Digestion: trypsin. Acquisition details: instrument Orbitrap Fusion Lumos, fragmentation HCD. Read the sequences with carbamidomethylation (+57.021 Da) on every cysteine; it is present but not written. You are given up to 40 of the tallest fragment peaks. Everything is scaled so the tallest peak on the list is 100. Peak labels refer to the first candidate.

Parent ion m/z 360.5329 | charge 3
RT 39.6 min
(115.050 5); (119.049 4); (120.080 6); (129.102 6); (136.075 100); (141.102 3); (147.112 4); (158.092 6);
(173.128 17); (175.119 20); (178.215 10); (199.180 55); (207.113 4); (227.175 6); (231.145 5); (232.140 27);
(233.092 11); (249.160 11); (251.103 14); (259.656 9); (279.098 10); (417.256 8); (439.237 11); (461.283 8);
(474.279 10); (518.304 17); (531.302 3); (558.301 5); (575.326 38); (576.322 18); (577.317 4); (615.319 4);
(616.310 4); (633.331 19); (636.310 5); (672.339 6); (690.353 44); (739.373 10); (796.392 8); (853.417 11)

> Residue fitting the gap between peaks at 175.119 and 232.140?
With a residue mass of 57.021, glycine (G) matches the gap of 57.021.

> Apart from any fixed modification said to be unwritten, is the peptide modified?
Yes. Reportable: a diglycine remnant of ubiquitin on K6.

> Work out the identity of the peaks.
Y immonium (136.075) | y_1-NH3 (158.092) | y_1 (175.119) | a_2 (199.180) | b_2 (227.175) | y_2 (232.140) | internal YD-CO (251.103) | internal YD (279.098) | y_3 (474.279) | y_4-NH3 (558.301) | y_4 (575.326) | y_5-H2O (672.339) | y_5 (690.353) | y_6 (853.417)

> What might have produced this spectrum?
LIYDTK[GG]GR (firm)

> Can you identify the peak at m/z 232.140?
m/z 232.140 is identified as y_2, representing the last 2 residues (GR), charge 1+.

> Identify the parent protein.
Small ribosomal subunit protein eS4, X isoform (RPS4X, P62701), residues 101 to 108.

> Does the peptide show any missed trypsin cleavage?
Count: 0.